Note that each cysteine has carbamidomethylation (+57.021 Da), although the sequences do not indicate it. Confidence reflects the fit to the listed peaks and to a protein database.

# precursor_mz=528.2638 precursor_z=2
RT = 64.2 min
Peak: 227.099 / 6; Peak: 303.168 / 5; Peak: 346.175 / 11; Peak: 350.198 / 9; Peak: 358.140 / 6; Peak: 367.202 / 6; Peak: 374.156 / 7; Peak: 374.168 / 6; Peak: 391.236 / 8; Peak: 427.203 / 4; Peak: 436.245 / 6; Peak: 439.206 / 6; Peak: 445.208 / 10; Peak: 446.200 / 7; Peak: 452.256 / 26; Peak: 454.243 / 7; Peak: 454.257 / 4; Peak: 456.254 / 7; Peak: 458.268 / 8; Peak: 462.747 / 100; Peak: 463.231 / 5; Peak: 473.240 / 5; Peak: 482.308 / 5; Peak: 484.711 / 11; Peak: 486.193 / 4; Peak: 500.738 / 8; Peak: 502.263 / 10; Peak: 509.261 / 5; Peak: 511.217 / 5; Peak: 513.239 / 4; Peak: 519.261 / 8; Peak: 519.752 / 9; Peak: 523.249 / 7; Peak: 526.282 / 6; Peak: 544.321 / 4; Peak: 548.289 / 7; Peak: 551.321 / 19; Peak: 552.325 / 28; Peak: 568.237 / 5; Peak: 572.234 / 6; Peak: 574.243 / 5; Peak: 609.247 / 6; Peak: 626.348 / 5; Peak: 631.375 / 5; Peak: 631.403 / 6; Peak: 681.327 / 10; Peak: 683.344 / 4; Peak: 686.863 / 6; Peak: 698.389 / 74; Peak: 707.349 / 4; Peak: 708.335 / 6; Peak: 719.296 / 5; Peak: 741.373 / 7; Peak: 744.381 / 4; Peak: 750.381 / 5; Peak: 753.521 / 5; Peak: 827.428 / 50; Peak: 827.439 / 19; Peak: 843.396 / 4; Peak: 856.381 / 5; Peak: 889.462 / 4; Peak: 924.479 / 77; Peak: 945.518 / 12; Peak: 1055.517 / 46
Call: MPEFVSFAK, probability 0.99
Elemental formula: C50H74N10O13S
Theoretical neutral mass: 1054.5158 Da
Explained intensity: 48%
Bonds covered: 5 of 8
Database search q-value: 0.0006
Observed mass: 1054.513 Da
Assignments: 452.26 -> y4 | 551.32 -> y5 | 698.39 -> y6 | 827.43 -> y7 | 924.48 -> y8 | 462.75 -> y8++ | 358.14 -> b3 | 519.26 -> precursor-H2O++ | 519.75 -> precursor-NH3++ | 473.24 -> int(PEFV)

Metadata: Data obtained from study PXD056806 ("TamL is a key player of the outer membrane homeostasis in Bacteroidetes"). The sample analysed here came from Flavobacterium johnsoniae. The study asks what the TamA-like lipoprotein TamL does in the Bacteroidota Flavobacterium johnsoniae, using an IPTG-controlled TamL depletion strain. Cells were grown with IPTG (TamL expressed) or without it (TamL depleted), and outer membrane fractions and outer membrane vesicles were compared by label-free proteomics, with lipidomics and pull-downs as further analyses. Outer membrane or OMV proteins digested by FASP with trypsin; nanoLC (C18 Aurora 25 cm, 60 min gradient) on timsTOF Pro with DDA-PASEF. The sample: medium: CYE medium. Digestion: trypsin. The instrument in this experiment was timsTOF Pro.